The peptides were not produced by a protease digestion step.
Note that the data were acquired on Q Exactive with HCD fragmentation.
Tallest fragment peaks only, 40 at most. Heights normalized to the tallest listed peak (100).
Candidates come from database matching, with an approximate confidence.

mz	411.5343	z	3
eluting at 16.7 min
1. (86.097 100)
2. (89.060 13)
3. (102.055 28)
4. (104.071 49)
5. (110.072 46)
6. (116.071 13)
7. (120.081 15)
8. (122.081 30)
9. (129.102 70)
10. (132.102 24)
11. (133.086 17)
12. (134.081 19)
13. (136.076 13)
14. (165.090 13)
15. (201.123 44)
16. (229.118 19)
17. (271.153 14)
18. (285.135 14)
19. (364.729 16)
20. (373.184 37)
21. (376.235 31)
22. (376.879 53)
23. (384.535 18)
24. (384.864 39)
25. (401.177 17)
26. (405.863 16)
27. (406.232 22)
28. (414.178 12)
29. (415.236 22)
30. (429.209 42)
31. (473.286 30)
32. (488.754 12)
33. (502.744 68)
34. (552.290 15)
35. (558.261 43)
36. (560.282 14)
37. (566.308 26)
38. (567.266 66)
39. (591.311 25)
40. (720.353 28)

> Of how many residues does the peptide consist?
It contains 10 residues.

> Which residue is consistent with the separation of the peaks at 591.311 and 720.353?
It works out to 129.042, which fits glutamate (E) (residue mass 129.043).

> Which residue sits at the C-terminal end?
A, that is, alanine.

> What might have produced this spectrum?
{"VEFHEHRHAA": 0.99}

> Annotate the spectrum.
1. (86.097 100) none
2. (89.060 13) none
3. (102.055 28) imm(E)
4. (104.071 49) none
5. (110.072 46) imm(H)
6. (116.071 13) none
7. (120.081 15) imm(F)
8. (122.081 30) none
9. (129.102 70) none
10. (132.102 24) none
11. (133.086 17) none
12. (134.081 19) none
13. (136.076 13) none
14. (165.090 13) none
15. (201.123 44) a2
16. (229.118 19) b2
17. (271.153 14) none
18. (285.135 14) none
19. (364.729 16) none
20. (373.184 37) none
21. (376.235 31) none
22. (376.879 53) none
23. (384.535 18) none
24. (384.864 39) none
25. (401.177 17) none
26. (405.863 16) prec-17^3+
27. (406.232 22) none
28. (414.178 12) internal EFH
29. (415.236 22) none
30. (429.209 42) y7^2+
31. (473.286 30) none
32. (488.754 12) none
33. (502.744 68) y8^2+
34. (552.290 15) none
35. (558.261 43) y9-18^2+
36. (560.282 14) none
37. (566.308 26) none
38. (567.266 66) y9^2+
39. (591.311 25) y5
40. (720.353 28) y6

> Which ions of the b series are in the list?
b2.

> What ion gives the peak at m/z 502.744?
m/z 502.744 is identified as y8^2+, representing the last 8 residues (FHEHRHAA), charge 2+.

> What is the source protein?
Cytotoxic granule associated RNA binding protein TIA1 (TIA1, P31483), residues 51 to 60.

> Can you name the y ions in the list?
y5, y6, y7, y8 and y9.